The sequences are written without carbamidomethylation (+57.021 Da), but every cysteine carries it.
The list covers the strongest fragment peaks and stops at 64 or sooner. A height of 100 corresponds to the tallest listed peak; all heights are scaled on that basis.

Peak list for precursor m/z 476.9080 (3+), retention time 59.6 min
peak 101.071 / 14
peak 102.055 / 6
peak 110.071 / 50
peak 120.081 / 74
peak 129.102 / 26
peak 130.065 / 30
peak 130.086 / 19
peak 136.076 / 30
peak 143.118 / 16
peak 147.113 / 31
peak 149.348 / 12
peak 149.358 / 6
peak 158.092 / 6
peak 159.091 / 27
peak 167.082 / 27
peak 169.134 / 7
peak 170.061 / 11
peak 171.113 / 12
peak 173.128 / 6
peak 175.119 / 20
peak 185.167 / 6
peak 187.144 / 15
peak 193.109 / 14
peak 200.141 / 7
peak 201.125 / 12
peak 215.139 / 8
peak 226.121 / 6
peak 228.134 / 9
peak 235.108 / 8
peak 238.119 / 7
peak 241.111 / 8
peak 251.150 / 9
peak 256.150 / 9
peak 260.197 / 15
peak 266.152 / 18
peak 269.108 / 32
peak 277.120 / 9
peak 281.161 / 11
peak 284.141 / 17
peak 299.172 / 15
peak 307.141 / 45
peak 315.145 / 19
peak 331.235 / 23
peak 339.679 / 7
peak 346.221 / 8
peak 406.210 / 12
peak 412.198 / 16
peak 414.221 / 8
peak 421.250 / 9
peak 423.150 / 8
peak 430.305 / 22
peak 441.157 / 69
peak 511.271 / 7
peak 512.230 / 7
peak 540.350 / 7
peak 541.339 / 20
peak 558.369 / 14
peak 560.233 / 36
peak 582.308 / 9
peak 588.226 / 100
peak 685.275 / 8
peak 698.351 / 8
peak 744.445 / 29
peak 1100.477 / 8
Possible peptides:
- HMGDFPWQVAIK - almost certain
Molecular formula: C67H97N17O16S | Calculated monoisotopic mass: 1427.7020 Da | Precursor error: +0.1 ppm | Share of listed intensity explained: 65% | Bond coverage: 9 of 11 | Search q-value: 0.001 | Protein: Acrosin (CFI, A0A6J2DFX3) | Protein's organism: Zalophus californianus
Interpreted peaks:
peak 101.071 / 14 imm(Q)
peak 102.055 / 6 ?
peak 110.071 / 50 imm(H)
peak 120.081 / 74 imm(F)
peak 129.102 / 26 y(1)-H2O
peak 130.065 / 30 ?
peak 130.086 / 19 y(1)-NH3
peak 136.076 / 30 ?
peak 143.118 / 16 internal-VA-CO
peak 147.113 / 31 y(1)
peak 149.348 / 12 ?
peak 149.358 / 6 ?
peak 158.092 / 6 ?
peak 159.091 / 27 imm(W)
peak 167.082 / 27 ?
peak 169.134 / 7 ?
peak 170.061 / 11 ?
peak 171.113 / 12 internal-VA
peak 173.128 / 6 ?
peak 175.119 / 20 ?
peak 185.167 / 6 ?
peak 187.144 / 15 ?
peak 193.109 / 14 ?
peak 200.141 / 7 internal-QV-CO
peak 201.125 / 12 ?
peak 215.139 / 8 ?
peak 226.121 / 6 ?
peak 228.134 / 9 internal-QV
peak 235.108 / 8 ?
peak 238.119 / 7 ?
peak 241.111 / 8 a(2)
peak 251.150 / 9 ?
peak 256.150 / 9 ?
peak 260.197 / 15 y(2)
peak 266.152 / 18 ?
peak 269.108 / 32 b(2)
peak 277.120 / 9 ?
peak 281.161 / 11 ?
peak 284.141 / 17 internal-PW
peak 299.172 / 15 internal-QVA
peak 307.141 / 45 ?
peak 315.145 / 19 internal-WQ
peak 331.235 / 23 y(3)
peak 339.679 / 7 ?
peak 346.221 / 8 ?
peak 406.210 / 12 ?
peak 412.198 / 16 internal-PWQ
peak 414.221 / 8 ?
peak 421.250 / 9 y(7)++
peak 423.150 / 8 b(4)-H2O
peak 430.305 / 22 y(4)
peak 441.157 / 69 b(4)
peak 511.271 / 7 internal-PWQV
peak 512.230 / 7 ?
peak 540.350 / 7 ?
peak 541.339 / 20 y(5)-NH3
peak 558.369 / 14 y(5)
peak 560.233 / 36 a(5)
peak 582.308 / 9 internal-PWQVA
peak 588.226 / 100 b(5)
peak 685.275 / 8 b(6)
peak 698.351 / 8 ?
peak 744.445 / 29 y(6)
peak 1100.477 / 8 ?

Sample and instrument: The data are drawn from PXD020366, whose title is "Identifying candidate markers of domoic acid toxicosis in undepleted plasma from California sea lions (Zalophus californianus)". The sample comes from Zalophus californianus. Experimental condition: material: plasma, undepleted. The protease used was trypsin. Measured on Orbitrap Fusion Lumos.